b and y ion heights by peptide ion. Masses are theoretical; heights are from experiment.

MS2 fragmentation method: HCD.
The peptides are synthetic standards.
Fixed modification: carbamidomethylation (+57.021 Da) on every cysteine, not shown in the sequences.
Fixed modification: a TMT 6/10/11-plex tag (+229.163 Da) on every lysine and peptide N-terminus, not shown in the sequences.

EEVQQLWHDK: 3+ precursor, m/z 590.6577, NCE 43
mz=956.525 int=23 [b6+]
mz=927.525 int=8 [y5+]
mz=843.441 int=74 [b5+]
mz=814.441 int=23 [y4+]
mz=715.382 int=83 [b4+]
mz=628.362 int=68 [y3+]
mz=592.325 int=50 [y7++]
mz=587.324 int=89 [b3+]
mz=491.303 int=87 [y2+]
mz=488.255 int=79 [b2+]
mz=376.276 int=100 [y1+]
mz=359.213 int=18 [b1+]
mz=314.684 int=48 [y3++]

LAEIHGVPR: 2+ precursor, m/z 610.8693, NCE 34
mz=949.567 int=37 [b7+]
mz=878.484 int=48 [y8+]
mz=850.498 int=30 [b6+]
mz=807.447 int=14 [y7+]
mz=793.477 int=15 [b5+]
mz=678.405 int=33 [y6+]
mz=656.418 int=34 [b4+]
mz=565.320 int=25 [y5+]
mz=543.334 int=60 [b3+]
mz=523.813 int=2 [b8++]
mz=475.287 int=36 [b7++]
mz=428.262 int=21 [y4+]
mz=425.753 int=100 [b6++]
mz=414.291 int=20 [b2+]
mz=397.242 int=25 [b5++]
mz=371.240 int=4 [y3+]
mz=343.254 int=47 [b1+]
mz=272.172 int=45 [y2+]
mz=175.119 int=19 [y1+]

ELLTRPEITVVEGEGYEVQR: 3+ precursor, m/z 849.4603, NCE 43
mz=1704.844 int=17 [y15+]
mz=1365.664 int=18 [y12+]
mz=1264.617 int=21 [y11+]
mz=1165.548 int=29 [y10+]
mz=1066.480 int=28 [y9+]
mz=937.437 int=64 [y8+]
mz=927.015 int=34 [b15++]
mz=898.504 int=20 [b14++]
mz=833.982 int=34 [b13++]
mz=805.472 int=36 [b12++]
mz=751.373 int=50 [y6+]
mz=740.950 int=28 [b11++]
mz=694.352 int=12 [y5+]
mz=691.416 int=38 [b10++]
mz=686.429 int=30 [b4+]
mz=641.882 int=28 [b9++]
mz=585.381 int=72 [b3+]
mz=534.816 int=22 [b7++]
mz=531.289 int=10 [y4+]
mz=472.297 int=56 [b2+]
mz=421.768 int=11 [b5++]
mz=402.246 int=47 [y3+]
mz=359.213 int=78 [b1+]
mz=303.178 int=18 [y2+]
mz=175.119 int=100 [y1+]

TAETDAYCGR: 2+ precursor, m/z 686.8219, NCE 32
mz=1198.525 int=11 [b9+]
mz=1141.503 int=9 [b8+]
mz=1042.426 int=28 [y9+]
mz=981.473 int=26 [b7+]
mz=971.389 int=12 [y8+]
mz=842.346 int=19 [y7+]
mz=818.409 int=33 [b6+]
mz=747.372 int=94 [b5+]
mz=741.298 int=7 [y6+]
mz=626.271 int=100 [y5+]
mz=555.234 int=4 [y4+]
mz=531.298 int=18 [b3+]
mz=402.255 int=11 [b2+]
mz=392.171 int=3 [y3+]
mz=331.218 int=18 [b1+]
mz=232.140 int=4 [y2+]
mz=175.119 int=13 [y1+]

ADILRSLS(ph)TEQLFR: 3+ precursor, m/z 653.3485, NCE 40
mz=793.420 int=27 [y6+]
mz=762.387 int=7 [b11++]
mz=692.373 int=19 [y5+]
mz=642.402 int=27 [b4+]
mz=563.330 int=36 [y4+]
mz=529.318 int=64 [b3+]
mz=499.813 int=17 [b7++]
mz=443.271 int=9 [b6++]
mz=435.271 int=16 [y3+]
mz=416.234 int=100 [b2+]
mz=399.755 int=37 [b5++]
mz=322.187 int=19 [y2+]
mz=301.207 int=11 [b1+]
mz=175.119 int=94 [y1+]